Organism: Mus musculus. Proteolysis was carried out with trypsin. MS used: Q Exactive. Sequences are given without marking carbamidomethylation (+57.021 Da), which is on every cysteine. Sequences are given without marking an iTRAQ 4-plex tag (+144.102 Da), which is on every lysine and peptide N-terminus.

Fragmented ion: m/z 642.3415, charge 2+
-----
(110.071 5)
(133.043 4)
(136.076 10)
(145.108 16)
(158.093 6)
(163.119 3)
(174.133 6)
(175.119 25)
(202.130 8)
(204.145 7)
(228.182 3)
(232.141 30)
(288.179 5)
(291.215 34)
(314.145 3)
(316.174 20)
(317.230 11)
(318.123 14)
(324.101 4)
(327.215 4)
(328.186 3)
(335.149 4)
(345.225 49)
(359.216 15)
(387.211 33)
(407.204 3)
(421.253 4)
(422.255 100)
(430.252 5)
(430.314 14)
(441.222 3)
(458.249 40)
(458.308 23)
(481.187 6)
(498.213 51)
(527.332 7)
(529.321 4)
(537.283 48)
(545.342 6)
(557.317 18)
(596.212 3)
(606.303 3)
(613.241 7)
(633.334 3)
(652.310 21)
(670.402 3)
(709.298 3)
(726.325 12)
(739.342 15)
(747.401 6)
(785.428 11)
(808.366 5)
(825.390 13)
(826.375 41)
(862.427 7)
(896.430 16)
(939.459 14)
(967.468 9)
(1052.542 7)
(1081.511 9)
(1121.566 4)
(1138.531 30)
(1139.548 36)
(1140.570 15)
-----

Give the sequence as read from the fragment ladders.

Converting the precursor at m/z 642.3415 (2+) to neutral mass gives 1282.668 Da.

Reading from the C-terminal end, the y series starts at water plus a proton (19.018):
y1 291.215: +272.197 = K(+144.10)
y2 422.255: +131.040 = M
y3 537.283: +115.028 = D
y4 652.310: +115.027 = perhaps D
y5 739.342: +87.032 = S
y6 826.375: +87.033 = S
y7 939.459: +113.084 = L/I
y8 1052.542: +113.083 = L/I
Gap between the last y ion and the whole peptide (MH+): 231.13 = S with the terminal +144.10

b-ion series, N-terminus onward, starting at 1.007 (a proton):
b1 232.141: +231.134 = S with the terminal +144.10
b2 345.225: +113.084 = L/I
b3 458.308: +113.083 = L/I
b4 545.342: +87.034 = S
b6 747.401: +202.059 = a gap, perhaps A + M, or D + S
b7 862.427: +115.026 = D
Subtracting water and the last b ion from MH+: 403.24 = a gap, perhaps K(+144.10) + M

Reading, N- to C-terminus: SLLSS<115.027>DMK (unresolved stretches are given as masses). I and L are not distinguished.

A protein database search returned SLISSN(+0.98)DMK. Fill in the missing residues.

The gap of 115.027 is N(+0.98), calculated 115.027.
Peptide mass: 1282.668 Da (calculated).

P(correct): 99%
Fragment matches: y(1) = 291.215, y(2) = 422.255, y(3) = 537.283, y(4) = 652.310, y(5) = 739.342, y(6) = 826.375, y(7) = 939.459, y(8) = 1052.542, b(1) = 232.141, b(2) = 345.225, b(3) = 458.308, b(4) = 545.342, b(6) = 747.401, b(7) = 862.427, y(6)-H2O = 808.366, b(2)-H2O = 327.215, b(4)-H2O = 527.332, a(1) = 204.145, a(2) = 317.230, a(3) = 430.314, precursor-H2O 2+ = 633.334, cleaved tag = 145.108